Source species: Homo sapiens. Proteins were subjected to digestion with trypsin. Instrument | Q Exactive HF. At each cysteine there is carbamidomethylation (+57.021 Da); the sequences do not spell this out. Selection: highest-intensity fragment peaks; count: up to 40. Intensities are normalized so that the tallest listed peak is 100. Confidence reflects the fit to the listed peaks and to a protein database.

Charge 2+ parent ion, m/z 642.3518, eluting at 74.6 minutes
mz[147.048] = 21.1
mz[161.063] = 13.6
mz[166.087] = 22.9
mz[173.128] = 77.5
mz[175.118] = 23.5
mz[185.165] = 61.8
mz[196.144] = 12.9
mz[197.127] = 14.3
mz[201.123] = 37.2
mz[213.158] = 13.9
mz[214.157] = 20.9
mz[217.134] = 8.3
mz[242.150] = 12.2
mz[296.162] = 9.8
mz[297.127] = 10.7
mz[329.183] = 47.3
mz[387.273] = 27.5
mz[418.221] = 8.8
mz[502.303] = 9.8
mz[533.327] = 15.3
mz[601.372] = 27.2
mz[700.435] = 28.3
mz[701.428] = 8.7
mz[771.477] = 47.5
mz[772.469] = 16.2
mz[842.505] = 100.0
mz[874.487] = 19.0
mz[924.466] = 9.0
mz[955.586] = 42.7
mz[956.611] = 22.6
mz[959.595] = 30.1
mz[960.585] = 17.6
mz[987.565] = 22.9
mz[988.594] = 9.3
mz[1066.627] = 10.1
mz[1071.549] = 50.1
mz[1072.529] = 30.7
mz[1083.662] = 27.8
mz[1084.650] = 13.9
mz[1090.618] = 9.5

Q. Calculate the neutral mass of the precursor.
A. Using (m/z − 1.00728) × 2, the mass is 1282.689 Da.

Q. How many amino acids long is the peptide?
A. Residue count: 10.

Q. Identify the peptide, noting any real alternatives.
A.
1. LVFNRPFLMF | almost certain

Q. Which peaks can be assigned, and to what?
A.
  166.087 y1
  185.165 a2
  213.158 b2
  297.127 y2
  874.487 b7
  924.466 y7
  987.565 b8
  1071.549 y8